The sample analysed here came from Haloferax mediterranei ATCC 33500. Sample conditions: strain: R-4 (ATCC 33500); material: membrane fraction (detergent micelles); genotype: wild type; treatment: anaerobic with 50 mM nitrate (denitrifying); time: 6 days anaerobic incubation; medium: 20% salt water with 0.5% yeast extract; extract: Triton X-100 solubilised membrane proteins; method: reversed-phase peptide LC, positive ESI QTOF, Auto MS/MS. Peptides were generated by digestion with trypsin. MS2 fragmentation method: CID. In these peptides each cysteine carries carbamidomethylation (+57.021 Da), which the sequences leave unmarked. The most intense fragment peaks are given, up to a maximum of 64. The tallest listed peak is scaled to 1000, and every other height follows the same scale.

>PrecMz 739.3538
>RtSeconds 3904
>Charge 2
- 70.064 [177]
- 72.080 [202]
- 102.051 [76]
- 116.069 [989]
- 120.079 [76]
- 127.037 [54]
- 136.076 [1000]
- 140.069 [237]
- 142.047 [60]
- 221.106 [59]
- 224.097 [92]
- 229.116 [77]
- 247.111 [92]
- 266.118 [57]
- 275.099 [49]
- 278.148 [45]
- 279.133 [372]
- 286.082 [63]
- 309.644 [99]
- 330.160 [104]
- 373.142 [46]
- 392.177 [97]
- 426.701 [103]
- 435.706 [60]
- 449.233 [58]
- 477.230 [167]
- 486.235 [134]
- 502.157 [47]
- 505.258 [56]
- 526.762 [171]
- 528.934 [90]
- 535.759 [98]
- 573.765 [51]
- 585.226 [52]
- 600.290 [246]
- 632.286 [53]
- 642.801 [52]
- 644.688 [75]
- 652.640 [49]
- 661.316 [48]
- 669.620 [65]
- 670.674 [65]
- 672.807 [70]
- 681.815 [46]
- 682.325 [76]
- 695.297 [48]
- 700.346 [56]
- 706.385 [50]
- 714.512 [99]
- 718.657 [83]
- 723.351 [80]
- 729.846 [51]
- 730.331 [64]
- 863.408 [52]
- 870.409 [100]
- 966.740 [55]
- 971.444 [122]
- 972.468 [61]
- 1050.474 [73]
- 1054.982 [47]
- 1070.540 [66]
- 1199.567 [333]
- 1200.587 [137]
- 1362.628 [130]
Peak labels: y1 +P 116.069; y2 +Y 279.133; b7 723.351; b8 +F 870.409; b8++ 435.706; b9 +T 971.444; b9++ 486.235; b10 +V 1070.540; b10++ 535.759; b11 +E 1199.567; b11++ 600.290; b12 +Y 1362.628; b12++ 681.815; b8-H2O++ 426.701; b9-H2O++ 477.230; b10-H2O++ 526.762; b12-H2O++ 672.807; int LD 229.116; int VEY 392.177; imm. P 70.064; imm. V 72.080; imm. F 120.079; imm. Y 136.076
Proposed peptides:
1. HALDGQTFTVEYP [near certain, 98%]
PTMs: none | Error: +3.1 ppm | Intensity explained: 63% | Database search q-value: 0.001 | Precursor neutral mass: 1476.693 Da | Order not fixed by the main ion series: H1-T7